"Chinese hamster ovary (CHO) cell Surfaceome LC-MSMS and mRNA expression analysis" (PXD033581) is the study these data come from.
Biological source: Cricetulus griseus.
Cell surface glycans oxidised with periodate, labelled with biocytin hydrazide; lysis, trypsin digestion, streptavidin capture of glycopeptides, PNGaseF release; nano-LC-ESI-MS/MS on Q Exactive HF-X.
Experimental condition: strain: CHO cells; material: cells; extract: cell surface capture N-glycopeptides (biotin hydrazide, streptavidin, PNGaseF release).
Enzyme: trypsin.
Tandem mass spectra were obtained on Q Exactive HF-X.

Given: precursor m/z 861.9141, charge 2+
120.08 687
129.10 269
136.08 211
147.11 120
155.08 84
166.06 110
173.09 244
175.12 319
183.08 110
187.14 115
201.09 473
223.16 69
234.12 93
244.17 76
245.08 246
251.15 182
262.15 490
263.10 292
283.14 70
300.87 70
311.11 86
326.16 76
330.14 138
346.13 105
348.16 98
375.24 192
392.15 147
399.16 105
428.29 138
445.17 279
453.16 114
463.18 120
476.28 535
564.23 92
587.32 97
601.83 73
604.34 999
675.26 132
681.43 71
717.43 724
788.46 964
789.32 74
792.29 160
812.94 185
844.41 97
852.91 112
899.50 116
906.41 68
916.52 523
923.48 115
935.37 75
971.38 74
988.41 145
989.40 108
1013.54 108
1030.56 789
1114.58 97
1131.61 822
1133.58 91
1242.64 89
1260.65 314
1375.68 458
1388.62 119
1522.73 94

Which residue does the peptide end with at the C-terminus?
That is arginine (R).

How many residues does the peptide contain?
A total of 15 residues.

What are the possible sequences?
EAFN[+0.9840]ETNQAIQTISR, 99%

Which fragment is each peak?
{"120.08": "immonium F", "173.09": "a2", "175.12": "y1", "183.08": "b2-H2O", "201.09": "b2", "245.08": "int. N[+0.9840]E", "262.15": "y2", "263.10": "int. FN[+0.9840]", "330.14": "b3-H2O", "346.13": "int. N[+0.9840]ET", "348.16": "b3", "375.24": "y3", "392.15": "int. FN[+0.9840]E", "445.17": "b4-H2O", "463.18": "b4", "476.28": "y4", "587.32": "y5-NH3", "604.34": "y5", "675.26": "b6-H2O", "717.43": "y6", "788.46": "y7", "852.91": "prec-H2O 2+", "899.50": "y8-NH3", "916.52": "y8", "935.37": "b8", "988.41": "b9-H2O", "1013.54": "y9-NH3", "1030.56": "y9", "1114.58": "y10-NH3", "1131.61": "y10", "1242.64": "y11-H2O", "1260.65": "y11", "1375.68": "y12"}

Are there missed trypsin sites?
Zero missed sites.

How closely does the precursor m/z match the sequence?
Error -4.9 ppm vs. calculated m/z 861.9183.

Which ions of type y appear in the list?
y1, y2, y3, y4, y5, y6, y7, y8, y9, y10, y11 and y12.